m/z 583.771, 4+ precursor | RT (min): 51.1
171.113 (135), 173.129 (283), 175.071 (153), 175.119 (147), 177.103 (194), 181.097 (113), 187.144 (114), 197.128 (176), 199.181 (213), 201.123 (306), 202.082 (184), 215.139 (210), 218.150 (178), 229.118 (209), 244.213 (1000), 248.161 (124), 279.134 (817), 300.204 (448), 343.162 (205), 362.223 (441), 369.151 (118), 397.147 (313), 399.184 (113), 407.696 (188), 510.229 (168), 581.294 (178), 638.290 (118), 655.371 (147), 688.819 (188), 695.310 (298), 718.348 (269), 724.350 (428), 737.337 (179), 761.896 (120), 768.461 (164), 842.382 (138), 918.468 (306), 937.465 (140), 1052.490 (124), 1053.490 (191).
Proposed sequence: SDGHIQGFNSNEQSLHDFTAK
Confidence in the match: 99%
Molecular formula: C99H146N30O36; Matched intensity: 31%; Residues the ladder does not order: S1-H4, S10-Q13, S14-L15, D17-T19, A20-K21
Identified fragments:
171.113 (135) ?, 173.129 (283) ?, 175.071 (153) a2, 175.119 (147) ?, 177.103 (194) ?, 181.097 (113) ?, 187.144 (114) ?, 197.128 (176) ?, 199.181 (213) ?, 201.123 (306) y2-NH3, 202.082 (184) ?, 215.139 (210) ?, 218.150 (178) y2, 229.118 (209) ?, 244.213 (1000) ?, 248.161 (124) ?, 279.134 (817) ?, 300.204 (448) ?, 343.162 (205) ?, 362.223 (441) ?, 369.151 (118) a4, 397.147 (313) b4, 399.184 (113) ?, 407.696 (188) ?, 510.229 (168) b5, 581.294 (178) y5, 638.290 (118) b6, 655.371 (147) ?, 688.819 (188) y12^2, 695.310 (298) b7, 718.348 (269) y6, 724.350 (428) ?, 737.337 (179) y13-NH3^2, 761.896 (120) ?, 768.461 (164) ?, 842.382 (138) b8, 918.468 (306) y8, 937.465 (140) ?, 1052.490 (124) ?, 1053.490 (191) ?.

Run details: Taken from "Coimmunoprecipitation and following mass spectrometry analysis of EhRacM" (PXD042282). Species: Entamoeba histolytica HM-1:IMSS. Experimental condition: strain: HM-1:IMSS; material: trophozoites; genotype: HA-EhRacM overexpression; treatment: DSP crosslinking; medium: BIS medium; extract: anti-HA co-immunoprecipitation eluate. For digestion, trypsin was used. Analysis was carried out on Orbitrap Fusion Lumos.